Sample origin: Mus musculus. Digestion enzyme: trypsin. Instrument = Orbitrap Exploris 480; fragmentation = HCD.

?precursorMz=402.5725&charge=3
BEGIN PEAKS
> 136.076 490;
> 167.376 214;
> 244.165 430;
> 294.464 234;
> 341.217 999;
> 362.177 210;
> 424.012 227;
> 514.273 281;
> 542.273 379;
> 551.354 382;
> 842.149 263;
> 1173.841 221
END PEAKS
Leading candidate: YQIHIPLPPK
Probability correct: 0.90
Modified residues: none; Chemical formula: C59H92N14O13; Theoretical neutral mass: 1204.6968 Da; Matched intensity: 68%; Neutral mass: 1204.696 Da; Order not fixed by the main ion series: Y1-H4, P6-L7, P9-K10
Interpreted peaks: 244.165 (y2 +PK) | 341.217 (y3 +P) | 551.354 (y5 +PL) | 542.273 (b4) | 514.273 (a4) | 136.076 (Imm-Y)